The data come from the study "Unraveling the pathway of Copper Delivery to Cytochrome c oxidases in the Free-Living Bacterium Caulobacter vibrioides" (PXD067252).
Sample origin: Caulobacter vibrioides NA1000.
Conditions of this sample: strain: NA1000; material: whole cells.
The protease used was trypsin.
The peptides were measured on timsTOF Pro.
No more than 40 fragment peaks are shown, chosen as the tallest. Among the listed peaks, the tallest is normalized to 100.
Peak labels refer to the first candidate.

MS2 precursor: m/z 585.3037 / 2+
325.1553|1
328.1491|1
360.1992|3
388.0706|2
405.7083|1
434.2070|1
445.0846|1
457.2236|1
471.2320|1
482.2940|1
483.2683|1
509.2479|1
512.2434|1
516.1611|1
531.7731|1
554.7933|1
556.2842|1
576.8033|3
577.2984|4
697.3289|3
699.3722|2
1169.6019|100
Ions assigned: y3+ at 360.1992, b7++ at 405.7083, b4+ at 471.2320, b6+ at 697.3289, y6+ at 699.3722, prec+ at 1169.6019
Assignment: RANEPELQGR
Match confidence: 90%
PTMs: none
Monoisotopic mass: 1168.5949 Da
Bonds covered: 3 of 9
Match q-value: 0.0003
Measured neutral mass: 1168.593 Da